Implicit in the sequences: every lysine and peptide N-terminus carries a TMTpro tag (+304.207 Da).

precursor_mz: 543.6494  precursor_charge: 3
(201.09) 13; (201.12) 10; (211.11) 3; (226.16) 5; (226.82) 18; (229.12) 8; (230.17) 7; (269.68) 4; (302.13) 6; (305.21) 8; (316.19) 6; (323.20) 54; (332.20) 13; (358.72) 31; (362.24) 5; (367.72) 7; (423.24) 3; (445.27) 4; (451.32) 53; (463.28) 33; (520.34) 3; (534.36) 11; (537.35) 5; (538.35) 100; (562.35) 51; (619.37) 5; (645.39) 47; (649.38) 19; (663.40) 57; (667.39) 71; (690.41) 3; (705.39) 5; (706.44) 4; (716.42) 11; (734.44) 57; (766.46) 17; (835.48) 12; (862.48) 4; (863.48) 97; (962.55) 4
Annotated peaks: 451.32 y1, 226.16 y1(2+), 538.35 y2, 269.68 y2(2+), 667.39 y3, 766.46 y4, 423.24 y9(3+), 362.24 b1, 463.28 b2, 562.35 b3, 663.40 b4, 734.44 b5, 863.48 b6, 962.55 b7, 520.34 y2-H2O, 649.38 y3-H2O, 445.27 b2-H2O, 645.39 b4-H2O, 716.42 b5-H2O, 534.36 a3, 706.44 a5, 835.48 a6, 201.09 internal AE, 201.12 internal TV, 211.11 internal EV-H2O, 229.12 internal EV, 302.13 internal TAE, 305.21 intact tag
Potential peptides: {"GTVTAEVESK": 0.99}
Modified residues: only the fixed ones | Chemical formula: C58[13C]14H123N13[15N]4O24 | Calculated mass: 1627.9278 Da | Mass error: -0.9 ppm | Share of listed intensity explained: 82% | Backbone bonds with an ion: 9 of 9 | From protein: Major outer membrane protein (Bd0427, Q6MQN4) | Protein positions: 181-190 | Observed mass: 1627.926 Da | Termini: one end was not made by the enzyme

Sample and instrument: The proteins underwent trypsin digestion. Source instrument: Orbitrap Fusion Lumos.